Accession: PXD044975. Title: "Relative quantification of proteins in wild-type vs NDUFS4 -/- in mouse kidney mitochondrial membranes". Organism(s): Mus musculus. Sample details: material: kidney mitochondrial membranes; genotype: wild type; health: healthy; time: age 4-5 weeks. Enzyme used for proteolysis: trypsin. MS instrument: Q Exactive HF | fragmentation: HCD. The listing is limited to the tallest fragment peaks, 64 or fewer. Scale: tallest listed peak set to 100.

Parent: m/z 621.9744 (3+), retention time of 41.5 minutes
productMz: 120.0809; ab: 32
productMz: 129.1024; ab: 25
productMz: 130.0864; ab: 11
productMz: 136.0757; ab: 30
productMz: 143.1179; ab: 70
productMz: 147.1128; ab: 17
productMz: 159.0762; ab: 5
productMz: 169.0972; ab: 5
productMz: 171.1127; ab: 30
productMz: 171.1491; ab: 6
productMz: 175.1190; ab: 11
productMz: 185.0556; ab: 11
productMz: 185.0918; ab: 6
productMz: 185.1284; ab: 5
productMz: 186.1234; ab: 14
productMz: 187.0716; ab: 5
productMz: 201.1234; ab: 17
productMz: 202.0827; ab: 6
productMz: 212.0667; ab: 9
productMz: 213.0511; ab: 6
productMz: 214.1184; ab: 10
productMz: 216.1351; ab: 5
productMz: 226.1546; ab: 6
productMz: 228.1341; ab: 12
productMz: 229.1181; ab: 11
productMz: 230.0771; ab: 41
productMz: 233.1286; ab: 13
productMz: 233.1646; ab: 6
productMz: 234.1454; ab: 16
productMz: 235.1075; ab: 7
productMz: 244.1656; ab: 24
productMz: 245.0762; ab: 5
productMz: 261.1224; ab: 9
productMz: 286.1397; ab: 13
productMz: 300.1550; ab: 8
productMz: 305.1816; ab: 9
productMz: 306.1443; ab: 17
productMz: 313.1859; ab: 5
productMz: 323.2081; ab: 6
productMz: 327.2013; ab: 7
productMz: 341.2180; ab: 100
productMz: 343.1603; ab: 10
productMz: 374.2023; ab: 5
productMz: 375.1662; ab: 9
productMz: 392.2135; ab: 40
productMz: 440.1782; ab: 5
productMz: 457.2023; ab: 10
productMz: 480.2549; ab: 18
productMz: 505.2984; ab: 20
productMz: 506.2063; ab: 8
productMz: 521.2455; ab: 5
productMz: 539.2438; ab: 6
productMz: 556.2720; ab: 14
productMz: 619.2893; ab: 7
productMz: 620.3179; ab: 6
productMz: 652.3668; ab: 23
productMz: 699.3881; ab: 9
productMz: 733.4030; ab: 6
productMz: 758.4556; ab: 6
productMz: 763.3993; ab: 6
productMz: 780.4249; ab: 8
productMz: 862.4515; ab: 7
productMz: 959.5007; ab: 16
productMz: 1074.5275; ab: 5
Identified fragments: y1 at 147.11; y2 at 234.15; y3 at 305.18; y4 at 392.21; y5 at 505.30; y6 at 652.37; y7 at 780.42; b2 at 230.08; b3 at 343.16; b4 at 457.20; b5 at 556.27; y1-H2O at 129.10; y1-NH3 at 130.09; y2-H2O at 216.14; y4-H2O at 374.20; y7-NH3 at 763.40; b2-H2O at 212.07; b2-NH3 at 213.05; b4-NH3 at 440.18; b5-NH3 at 539.24; a2 at 202.08; int(VEG) at 286.14; int(NVV) at 313.19; int(INV) at 327.20; immonium F at 120.08
Peptide call: DNINVVEGNEQFISASK
P(correct): 0.99
Alternatives: none close
PTMs: none | Calculated mass: 1862.9010 Da | Error: +0.2 ppm | Intensity explained: 39% | Bonds covered: 11 of 16 | From protein: Serine protease 1 (PRSS1, P00760) | Position in protein: 76-92 | Organism: Bos taurus | Specificity: one end was not made by the enzyme | Stretches of unproven order: D1-N2, V6-E10